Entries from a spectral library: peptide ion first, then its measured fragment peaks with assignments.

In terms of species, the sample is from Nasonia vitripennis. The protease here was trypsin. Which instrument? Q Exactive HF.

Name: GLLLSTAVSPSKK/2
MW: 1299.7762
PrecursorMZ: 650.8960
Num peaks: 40
102.055 6
110.071 21
120.081 20
129.102 52 y1-18
130.087 13 y1-17
136.076 29
143.118 22 a2
147.113 20 y1
171.113 34 b2
175.119 13
199.180 16 internal LL-28
219.149 6
225.098 9
226.117 6
227.174 9 internal LL
230.081 13
239.175 19
240.134 7 internal AVS-18
258.145 8 internal AVS
284.196 90 b3
313.186 12 internal PSK
369.285 6 a4
371.229 6
397.282 7 b4
452.757 6 y9(2+)
454.265 5
459.292 25 y4
509.302 13 y10(2+)
546.325 25 y5
565.842 14 y11(2+)
645.395 21 y6
716.431 24 y7
813.482 19
817.478 33 y8
851.470 7
857.433 8
904.509 100 y9
906.502 7
1017.593 40 y10
1130.690 8
Assignment confidence: 99%

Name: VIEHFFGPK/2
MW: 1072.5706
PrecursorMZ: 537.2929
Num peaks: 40
84.081 5 imm(K-17)
86.097 61 imm(L/I)
110.071 9 imm(H)
120.080 4 imm(F)
129.102 13 y1-18
130.086 2 y1-17
147.113 6 y1
157.133 6
185.127 3
185.165 100 a2
213.159 28 b2
215.138 5 internal IE-28
221.103 3
226.154 3 y2-18
229.093 8
243.134 4 internal IE
244.164 8 y2
249.099 7 internal EH-18
267.110 6 internal EH
301.186 14 y3
328.162 4
366.694 19 y6(2+)
391.233 7
396.164 2 internal EHF-18
414.178 7 internal EHF
422.210 20 y7-18(2+)
431.214 10 y7(2+)
448.255 17 y4
479.259 3 b4
487.757 23 y8(2+)
561.238 3
595.323 23 y5
618.266 5
732.380 28 y6
745.497 5
830.416 4 b7
843.413 10 y7-18
861.423 57 y7
887.489 3
974.505 9 y8
Assignment confidence: 99%

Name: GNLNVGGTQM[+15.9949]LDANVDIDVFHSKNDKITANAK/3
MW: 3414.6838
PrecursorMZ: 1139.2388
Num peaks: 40
285.154 39 b3
382.169 25 b4-17
399.197 39 b4
436.218 21
453.245 39
464.212 22
470.273 30 a5
481.239 56 b5-17
498.266 69 b5
504.278 26 y5
538.260 18 b6-17
745.456 35 y7
900.985 18 y16(2+)
958.491 20 y17(2+)
974.512 17 y9
1006.835 24
1065.043 16 y19(2+)
1100.581 44 y20(2+)
1133.552 16 prec-17(3+)
1158.089 44 y21(2+)
1189.649 23 y11
1214.627 39 y22(2+)
1256.643 24
1288.146 29 y23(2+)
1326.708 23 y12
1343.656 26 y24-17(2+)
1352.163 22 y24(2+)
1402.702 18 y25(2+)
1427.750 55
1428.204 63
1431.195 23 y26(2+)
1451.205 34 y27-17(2+)
1459.709 100 y27(2+)
1473.762 18 y13
1477.737 16
1509.240 25 y28(2+)
1572.839 29 y14
1734.762 17
1735.785 24
1800.969 20 y16
Assignment confidence: 99%

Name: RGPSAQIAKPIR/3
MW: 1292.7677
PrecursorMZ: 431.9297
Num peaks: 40
98.984 15
101.071 12 imm(Q)
120.081 33
129.102 100
136.076 18
147.112 15
157.133 16
159.113 81
175.119 18 y1
185.128 15
187.107 22
191.118 10
200.140 11
208.953 8
226.123 10 b5-18(2+)
299.158 11 b6(2+)
338.710 15
344.977 12
361.028 11
385.255 69 y3
398.215 11 b4
413.163 39
415.037 8
426.254 8 prec-17(3+)
469.252 32 b5
486.277 16
513.350 45 y4
584.387 62 y5
586.325 38
587.336 13
597.309 64 b6
646.374 13
676.415 70
677.330 16
682.398 9
697.468 21 y6
717.413 12
748.364 17
753.437 9 a8
781.431 18 b8
Assignment confidence: 99%

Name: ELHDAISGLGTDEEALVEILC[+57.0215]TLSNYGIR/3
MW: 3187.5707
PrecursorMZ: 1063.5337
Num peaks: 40
221.189 18
238.216 24
256.227 38
333.188 17
345.224 28 y3
508.290 25 y4
605.296 30 b12(2+)
622.331 30 y5
673.320 16
679.341 19 b6
703.415 15
709.362 76 y6
760.845 15 b15-18(2+)
761.347 17 b15-18(2+) iso1
769.418 21
769.842 33 b15(2+)
786.407 14
822.446 32 y7
826.390 20 b16(2+)
832.451 32
923.496 48 y8
931.521 30
932.509 16
936.474 20 b9
940.450 18 b18(2+)
957.566 27
1074.490 29
1083.524 100 y9
1158.645 15
1196.609 66 y10
1309.696 30 y11
1318.677 18
1438.739 49 y12
1440.755 30
1537.815 31 y13
1538.755 31
1539.735 20
1650.910 23 y14
1651.845 28
1652.801 17
Assignment confidence: 99%

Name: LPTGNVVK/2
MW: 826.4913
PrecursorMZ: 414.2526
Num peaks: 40
70.066 48 imm(P)
72.081 20 imm(V)
74.061 3 imm(T)
84.045 4
84.081 22 imm(K-17)
86.097 100 imm(L/I)
88.040 4
110.072 5
120.081 11
129.102 43 y1-18
130.086 10 y1-17
136.076 6
143.117 13
147.112 20 y1
171.112 10 internal PT-28
173.128 6
175.118 9
183.148 10 a2
185.164 5
197.127 3
199.108 4 internal PT
204.134 4
211.107 3
211.144 6 b2
228.135 3
244.164 6
246.181 4 y2
314.180 7
330.182 10
344.975 3
357.710 83 y7(2+)
402.246 6
436.230 4
457.277 4
469.240 8 internal PTGNV
516.323 7
602.360 3
617.359 17 y6
627.348 4
714.414 5 y7
Assignment confidence: 98%